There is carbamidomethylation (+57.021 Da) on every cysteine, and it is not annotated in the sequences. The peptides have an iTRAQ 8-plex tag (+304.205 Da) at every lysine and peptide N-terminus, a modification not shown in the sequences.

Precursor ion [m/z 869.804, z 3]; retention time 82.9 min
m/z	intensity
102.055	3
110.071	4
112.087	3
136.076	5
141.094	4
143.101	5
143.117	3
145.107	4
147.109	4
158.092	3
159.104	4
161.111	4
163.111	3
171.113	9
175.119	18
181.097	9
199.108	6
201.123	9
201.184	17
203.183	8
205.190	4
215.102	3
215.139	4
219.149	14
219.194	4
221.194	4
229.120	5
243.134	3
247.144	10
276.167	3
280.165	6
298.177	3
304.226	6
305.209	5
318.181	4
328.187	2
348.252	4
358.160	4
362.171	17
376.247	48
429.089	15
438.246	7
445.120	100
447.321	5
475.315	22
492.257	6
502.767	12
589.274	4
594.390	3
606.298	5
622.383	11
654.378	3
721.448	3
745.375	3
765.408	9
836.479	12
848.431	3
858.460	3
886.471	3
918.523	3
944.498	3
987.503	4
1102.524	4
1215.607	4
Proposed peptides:
#1 AVFVDLEPTVIDEIRNGPYR, 0.99
Modified residues: only the fixed ones
Formula: C111[13C]7H187N30[15N]O35
Protein: Tubulin alpha-4A chain (Tuba4a, Q5XIF6)
Residues: 65-84
Measured neutral mass: 2606.390 Da
Labelled peaks: 175.119 [y1] | 492.257 [y4] | 606.298 [y5] | 438.246 [y7++] | 502.767 [y8++] | 765.408 [y13++] | 886.471 [y15++] | 376.247 [b1] | 475.315 [b2] | 622.383 [b3] | 721.448 [b4] | 836.479 [b5] | 158.092 [y1-NH3] | 589.274 [y5-NH3] | 745.375 [y6-NH3] | 858.460 [y7-NH3] | 987.503 [y8-NH3] | 1102.524 [y9-NH3] | 1215.607 [y10-NH3] | 348.252 [a1] | 447.321 [a2] | 594.390 [a3] | 280.165 [int. PTV-H2O] | 298.177 [int. PTV] | 328.187 [int. VDL] | 358.160 [int. DLE] | 362.171 [int. FVD] | 102.055 [E immonium] | 112.087 [R-NH3 immonium] | 136.076 [Y immonium] | 305.209 [tag ion]

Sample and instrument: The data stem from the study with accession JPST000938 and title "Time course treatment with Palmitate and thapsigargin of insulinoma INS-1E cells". Sample origin: Rattus rattus. Sample conditions: material: INS-1E insulinoma cells; strain: INS-1E. Peptides were produced with trypsin as the protease. The peptide ions were fragmented by HCD; the mass spectrometer was LTQ Orbitrap Velos.